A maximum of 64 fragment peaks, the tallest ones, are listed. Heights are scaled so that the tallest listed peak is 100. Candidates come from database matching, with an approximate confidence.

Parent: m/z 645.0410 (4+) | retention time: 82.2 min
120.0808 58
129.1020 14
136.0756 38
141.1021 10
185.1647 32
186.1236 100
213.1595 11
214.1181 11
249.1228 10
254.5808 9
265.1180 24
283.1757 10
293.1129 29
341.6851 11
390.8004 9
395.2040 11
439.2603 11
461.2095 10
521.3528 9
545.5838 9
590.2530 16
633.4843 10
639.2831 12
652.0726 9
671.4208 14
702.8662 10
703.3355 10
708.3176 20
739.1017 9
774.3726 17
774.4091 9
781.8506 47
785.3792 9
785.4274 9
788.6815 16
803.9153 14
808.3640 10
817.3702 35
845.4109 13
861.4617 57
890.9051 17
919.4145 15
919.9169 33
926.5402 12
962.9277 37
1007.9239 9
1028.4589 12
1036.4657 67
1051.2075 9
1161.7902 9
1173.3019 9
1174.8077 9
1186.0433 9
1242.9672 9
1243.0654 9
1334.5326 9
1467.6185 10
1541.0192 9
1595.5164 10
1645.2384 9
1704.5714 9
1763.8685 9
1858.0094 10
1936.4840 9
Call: NVYEFSGFAFEEDEKDKEHEK
Conf.: probable
Modifications: none | Molecular formula: C115H161N27O41 | Mass error: +0.2 ppm | Explained intensity: 53% | Bond coverage: 9 of 20 | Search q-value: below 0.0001 | Source protein: DEK-C domain-containing protein (CHLRE_12g513150v5, A8JH97) | Residues the ladder does not order: N1-V2, Y3-E4, E11-K15, D16-K21
Fragment assignments:
- imm F, 120.0808
- y1-H2O, 129.1020
- imm Y, 136.0756
- a2, 186.1236
- b2, 214.1181
- internal-YE-CO, 265.1180
- internal-YE, 293.1129
- y3-H2O, 395.2040
- y11++, 708.3176
- y12++, 781.8506
- y6, 785.3792
- y19+++, 788.6815
- y13-H2O++, 808.3640
- y13++, 817.3702
- y14++, 890.9051
- y15++, 919.4145
- y15++ M+1, 919.9169
- y16++, 962.9277
- y17++, 1036.4657
Looks chimeric with: VIPGKPGVVEIAAIEGDGGR/3 at m/z 645.36, with b2 213.1595, y5 461.2095, y6 590.2530, y7 703.3355, y8 774.3726, y9 845.4109

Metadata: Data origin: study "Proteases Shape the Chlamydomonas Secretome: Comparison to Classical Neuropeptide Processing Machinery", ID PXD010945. The biological material was derived from Chlamydomonas reinhardtii. Sample conditions: material: soluble secretome of mating gametes; extract: SDS-PAGE gel slice, tryptic digest. Proteins were cut into peptides with trypsin. The instrument in this experiment was Orbitrap Fusion.